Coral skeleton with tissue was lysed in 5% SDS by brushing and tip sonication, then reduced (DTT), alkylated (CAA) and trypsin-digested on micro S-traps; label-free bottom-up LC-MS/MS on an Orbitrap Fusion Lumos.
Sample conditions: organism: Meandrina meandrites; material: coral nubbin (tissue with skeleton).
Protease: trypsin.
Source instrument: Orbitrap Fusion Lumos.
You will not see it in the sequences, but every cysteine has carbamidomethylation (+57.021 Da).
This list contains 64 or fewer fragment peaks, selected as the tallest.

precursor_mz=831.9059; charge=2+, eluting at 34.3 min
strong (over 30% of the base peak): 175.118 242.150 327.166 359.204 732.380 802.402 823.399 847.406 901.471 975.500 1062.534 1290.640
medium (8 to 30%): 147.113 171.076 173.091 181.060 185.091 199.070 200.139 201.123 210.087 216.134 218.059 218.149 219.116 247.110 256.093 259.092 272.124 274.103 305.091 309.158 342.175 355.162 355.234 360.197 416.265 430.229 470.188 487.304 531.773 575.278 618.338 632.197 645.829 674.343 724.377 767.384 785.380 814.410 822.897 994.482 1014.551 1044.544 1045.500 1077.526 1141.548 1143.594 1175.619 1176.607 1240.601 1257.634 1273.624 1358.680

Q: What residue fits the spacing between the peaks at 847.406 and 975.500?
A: Gap 128.094: lysine (K), residue mass 128.095.

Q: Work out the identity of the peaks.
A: 175.12 y1, 199.07 b2-H2O, 201.12 int. LS, 216.13 int. SK, 242.15 int. LQ, 256.09 b3-H2O, 272.12 int. GVD, 274.10 b3, 355.16 b4-H2O, 416.27 y3, 470.19 b5-H2O, 487.30 y4, 531.77 y9 2+, 618.34 y5, 645.83 y11 2+, 732.38 y6, 767.38 y14 2+, 822.90 precursor-H2O 2+, 823.40 precursor-NH3 2+, 847.41 y7, 975.50 y8, 1062.53 y9, 1175.62 y10, 1273.62 y11-NH3, 1290.64 y11

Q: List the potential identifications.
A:
#1 ESGVDLSKDNMALQR (90%)

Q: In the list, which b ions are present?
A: b3.

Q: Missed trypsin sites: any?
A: After K8; 1 in total.